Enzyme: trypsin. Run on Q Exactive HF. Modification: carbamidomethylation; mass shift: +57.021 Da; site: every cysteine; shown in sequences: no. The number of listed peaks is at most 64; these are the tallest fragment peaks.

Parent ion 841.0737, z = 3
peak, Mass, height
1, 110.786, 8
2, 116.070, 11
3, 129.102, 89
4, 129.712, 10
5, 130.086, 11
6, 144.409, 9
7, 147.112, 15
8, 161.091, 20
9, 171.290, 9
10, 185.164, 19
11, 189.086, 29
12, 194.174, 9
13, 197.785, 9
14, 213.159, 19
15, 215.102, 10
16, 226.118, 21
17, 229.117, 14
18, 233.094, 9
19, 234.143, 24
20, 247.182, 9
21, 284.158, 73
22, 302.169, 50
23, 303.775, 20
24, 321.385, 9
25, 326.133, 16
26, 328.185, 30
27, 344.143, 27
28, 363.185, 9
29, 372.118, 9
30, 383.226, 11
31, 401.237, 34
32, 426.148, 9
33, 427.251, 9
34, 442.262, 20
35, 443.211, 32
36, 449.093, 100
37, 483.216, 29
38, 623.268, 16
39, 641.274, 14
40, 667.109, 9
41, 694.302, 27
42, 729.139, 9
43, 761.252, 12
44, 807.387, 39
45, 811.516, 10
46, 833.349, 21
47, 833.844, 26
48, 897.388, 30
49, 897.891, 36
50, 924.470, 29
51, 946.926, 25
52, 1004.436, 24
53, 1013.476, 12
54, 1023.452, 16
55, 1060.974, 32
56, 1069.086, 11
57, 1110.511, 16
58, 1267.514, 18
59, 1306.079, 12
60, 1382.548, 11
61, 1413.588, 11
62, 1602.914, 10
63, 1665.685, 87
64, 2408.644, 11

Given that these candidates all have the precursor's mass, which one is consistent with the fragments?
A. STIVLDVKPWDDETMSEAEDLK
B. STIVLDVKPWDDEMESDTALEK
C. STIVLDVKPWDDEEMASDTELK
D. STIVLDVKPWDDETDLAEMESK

STIVLDVKPWDDETDLAEMESK, choice D. Matched b and y ions per candidate: 14 for A, 14 for B, 14 for C and 19 for D.

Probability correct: 99%
Ion assignments:
mz,ion
147.112,y1
234.143,y2
363.185,y3
623.268,y5
694.302,y6
807.387,y7
1023.452,y9
1267.514,y11
1382.548,y12
1665.685,y14
833.349,y14^2+
897.388,y15^2+
946.926,y16^2+
1004.436,y17^2+
1060.974,y18^2+
1110.511,y19^2+
189.086,b2
302.169,b3
401.237,b4
129.102,y1-H2O
130.086,y1-NH3
284.158,b3-H2O
383.226,b4-H2O
161.091,a2
185.164,IV-CO internal
213.159,IV internal
215.102,DV internal
229.117,LD internal
328.185,VLD internal
427.251,VLDV internal
833.844,y14^2+ isotope
897.891,y15^2+ isotope